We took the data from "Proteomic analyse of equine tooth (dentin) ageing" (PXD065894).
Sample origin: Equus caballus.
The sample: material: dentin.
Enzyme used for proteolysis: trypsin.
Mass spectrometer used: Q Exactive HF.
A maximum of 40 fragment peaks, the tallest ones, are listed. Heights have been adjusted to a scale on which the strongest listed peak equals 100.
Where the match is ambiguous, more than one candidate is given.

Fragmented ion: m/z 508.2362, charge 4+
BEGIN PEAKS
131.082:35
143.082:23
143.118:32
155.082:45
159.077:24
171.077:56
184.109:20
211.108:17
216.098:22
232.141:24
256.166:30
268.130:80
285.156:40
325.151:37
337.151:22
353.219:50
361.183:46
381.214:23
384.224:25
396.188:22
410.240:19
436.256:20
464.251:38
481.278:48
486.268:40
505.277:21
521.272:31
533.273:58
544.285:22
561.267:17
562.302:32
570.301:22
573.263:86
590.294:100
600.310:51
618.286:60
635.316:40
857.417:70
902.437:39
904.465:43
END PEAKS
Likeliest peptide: RITDNM(+15.99)FC(+57.02)AGFKPDEGR (confidence 0.85) / another sequence or form (confidence 0.15)
Formula: C85H132N26O28S2
Explained intensity: 16%
Backbone bonds with an ion: 5 of 16
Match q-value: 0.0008
Protein: Prothrombin (F2, F7BFJ1)
Protein's organism: Equus caballus
Stretches of unproven order: R1-D4, M6-K12, P13-D14, G16-R17
Peak identities:
y5	573.263
b5	600.310
y3	361.183
b4	486.268
y2	232.141